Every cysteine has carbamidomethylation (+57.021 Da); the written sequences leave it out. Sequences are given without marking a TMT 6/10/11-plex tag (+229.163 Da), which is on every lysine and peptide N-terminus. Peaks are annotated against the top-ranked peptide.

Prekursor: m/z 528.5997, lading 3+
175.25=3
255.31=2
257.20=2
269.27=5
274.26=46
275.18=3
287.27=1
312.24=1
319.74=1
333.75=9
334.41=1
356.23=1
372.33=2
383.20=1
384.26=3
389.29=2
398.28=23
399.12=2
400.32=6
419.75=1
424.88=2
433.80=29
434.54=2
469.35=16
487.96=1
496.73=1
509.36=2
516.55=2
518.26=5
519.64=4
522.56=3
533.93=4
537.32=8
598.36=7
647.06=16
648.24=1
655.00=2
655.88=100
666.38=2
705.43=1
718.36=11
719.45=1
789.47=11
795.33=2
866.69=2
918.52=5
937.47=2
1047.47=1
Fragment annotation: 655.88 -> b_10 2+; 274.26 -> y_2; 433.80 -> b_6 2+; 398.28 -> b_5 2+; 647.06 -> b_10-H2O 2+; 469.35 -> b_7 2+; 718.36 -> y_6; 789.47 -> y_7; 333.75 -> b_4 2+; 537.32 -> b_3; 598.36 -> b_9 2+; 400.32 -> b_2; 518.26 -> y_4; 269.27 -> b_3 2+; 918.52 -> y_8; 533.93 -> b_8 2+; 175.25 -> y_1; 666.38 -> b_4; 389.29 -> y_3; 795.33 -> b_5; 719.45 -> y_6 isotope; 1047.47 -> y_9
Best hit: GIHEEAAEEDVR (prob. 0.99)
PTMs: only the fixed ones
Molecular formula: C63[13C]4H107N18[15N]O25
Precursor error: -1.1 ppm
Backbone bonds with an ion: 10 of 11
Precursor neutral mass: 1582.777 Da
Residues the ladder does not order: G1-I2

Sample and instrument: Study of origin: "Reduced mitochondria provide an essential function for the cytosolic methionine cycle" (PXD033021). The sample was sourced from Paratrimastix pyriformis. Conditions of this sample: material: cells; tmt channels: differential centrifugation subcellular fractions (LOPIT). Cleavage enzyme: trypsin. Spectra were acquired by CID fragmentation; the instrument was Orbitrap Fusion. Expect fragment mass errors of up to 0.5 m/z.